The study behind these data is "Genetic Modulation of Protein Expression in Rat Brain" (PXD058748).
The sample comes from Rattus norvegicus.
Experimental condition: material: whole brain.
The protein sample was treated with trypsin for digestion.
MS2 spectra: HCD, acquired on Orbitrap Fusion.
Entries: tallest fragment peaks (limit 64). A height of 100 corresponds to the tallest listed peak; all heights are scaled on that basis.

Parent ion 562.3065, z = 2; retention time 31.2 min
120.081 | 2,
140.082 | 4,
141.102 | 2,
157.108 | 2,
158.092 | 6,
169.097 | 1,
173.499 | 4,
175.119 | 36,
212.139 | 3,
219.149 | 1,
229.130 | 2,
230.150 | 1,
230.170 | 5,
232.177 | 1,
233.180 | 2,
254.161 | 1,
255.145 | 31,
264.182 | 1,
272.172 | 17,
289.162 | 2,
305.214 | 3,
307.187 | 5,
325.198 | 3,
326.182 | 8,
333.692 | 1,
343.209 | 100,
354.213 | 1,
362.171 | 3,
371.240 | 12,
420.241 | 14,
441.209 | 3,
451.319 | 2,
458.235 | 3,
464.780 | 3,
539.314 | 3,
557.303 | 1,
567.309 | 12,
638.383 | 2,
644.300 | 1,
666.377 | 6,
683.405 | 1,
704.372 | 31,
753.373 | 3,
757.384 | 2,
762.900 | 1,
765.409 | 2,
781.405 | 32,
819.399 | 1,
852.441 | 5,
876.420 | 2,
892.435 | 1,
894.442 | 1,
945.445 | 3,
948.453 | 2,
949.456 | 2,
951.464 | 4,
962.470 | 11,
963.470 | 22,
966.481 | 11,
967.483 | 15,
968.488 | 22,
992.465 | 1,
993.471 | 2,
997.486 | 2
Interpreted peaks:
mz,ion
175.119,y1
272.172,y2
343.209,y3
458.235,y4
557.303,y5
704.372,y6
420.241,b1
567.309,b2
666.377,b3
781.405,b4
852.441,b5
157.108,y1-H2O
158.092,y1-NH3
254.161,y2-H2O
255.145,y2-NH3
325.198,y3-H2O
326.182,y3-NH3
441.209,y4-NH3
539.314,a2
638.383,a3
141.102,internal AP-CO
169.097,internal AP
362.171,internal FVD
120.081,imm. F
305.214,whole tag
Best hit: [TMTpro]-DFVDAPR
Confidence: 0.99
Lower-ranked matches: n/a
Modifications: a TMTpro tag on the N-terminus
Formula: C44[13C]7H79N11[15N]2O15
Theoretical neutral mass: 1122.5994 Da
Bond coverage: 6 of 6
Protein: Phosphatidylinositol-3-phosphatase SAC1 (Sacm1l, Q9ES21)
Location: 573-579
Organism: Rattus norvegicus
Observed mass: 1122.598 Da
Order taken from the database: none